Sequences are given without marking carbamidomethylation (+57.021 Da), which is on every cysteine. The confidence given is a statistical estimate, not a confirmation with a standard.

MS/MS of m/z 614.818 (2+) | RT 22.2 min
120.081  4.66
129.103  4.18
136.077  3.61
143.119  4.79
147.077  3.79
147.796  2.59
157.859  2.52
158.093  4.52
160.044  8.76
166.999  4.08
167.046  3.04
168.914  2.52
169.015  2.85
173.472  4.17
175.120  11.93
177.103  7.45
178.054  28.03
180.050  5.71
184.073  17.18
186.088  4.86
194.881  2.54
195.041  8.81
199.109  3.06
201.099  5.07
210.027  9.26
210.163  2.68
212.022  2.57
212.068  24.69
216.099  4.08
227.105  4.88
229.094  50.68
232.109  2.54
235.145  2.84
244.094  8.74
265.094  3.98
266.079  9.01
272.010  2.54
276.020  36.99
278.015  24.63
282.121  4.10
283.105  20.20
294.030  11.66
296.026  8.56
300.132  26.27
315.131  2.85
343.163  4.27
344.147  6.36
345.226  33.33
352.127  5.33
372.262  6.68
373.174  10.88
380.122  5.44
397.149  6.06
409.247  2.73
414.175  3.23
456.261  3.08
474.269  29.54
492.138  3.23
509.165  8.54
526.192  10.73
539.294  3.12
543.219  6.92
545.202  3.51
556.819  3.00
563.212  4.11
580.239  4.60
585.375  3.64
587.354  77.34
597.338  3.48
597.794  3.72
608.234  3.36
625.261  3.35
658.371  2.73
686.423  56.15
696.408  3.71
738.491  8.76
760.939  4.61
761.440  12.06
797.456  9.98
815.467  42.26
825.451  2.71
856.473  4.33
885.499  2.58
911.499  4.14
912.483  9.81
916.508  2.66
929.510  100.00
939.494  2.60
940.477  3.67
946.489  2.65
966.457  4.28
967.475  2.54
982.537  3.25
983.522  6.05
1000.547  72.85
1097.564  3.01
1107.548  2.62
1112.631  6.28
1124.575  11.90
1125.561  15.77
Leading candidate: NNANEVLEGLR
Probability correct: 99%
Mods: none | Calculated mass: 1227.6208 Da | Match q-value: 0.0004 | Source protein: Ion-translocating oxidoreductase complex subunit C (rnfC, Q1Q5X5) | Taxon: Kuenenia stuttgartiensis | Stretches of unproven order: G9-L10
Peak identities: 929.510 y8, 587.354 y5, 1000.547 y9, 686.423 y6, 229.094 b2, 815.467 y7, 345.226 y3, 474.269 y4, 300.132 b3, 212.068 b2-NH3, 283.105 b3-NH3, 175.120 y1, 526.192 b5-NH3, 797.456 y7-H2O, 912.483 y8-NH3, 244.094 internal NE, 543.219 b5, 397.149 b4-NH3, 983.522 y9-NH3, 201.099 a2, 186.088 internal NA, 158.093 y1-NH3, 343.163 internal NEV, 911.499 y8-H2O, 282.121 b3-H2O, 216.099 internal NE-CO, 625.261 b6-NH3, 982.537 y9-H2O, 414.175 b4, 456.261 y4-H2O, 1097.564 y10-NH3, 315.131 internal ANE

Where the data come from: The sample derives from Candidatus Kuenenia stuttgartensis. The sample: run type: fraction series; strain: CSTR1; material: cell extract; extract: size exclusion fraction F4 (0.5 mL); fraction: F4. Protein digestion was performed with trypsin. Precursors were fragmented using HCD; instrument: Orbitrap Fusion.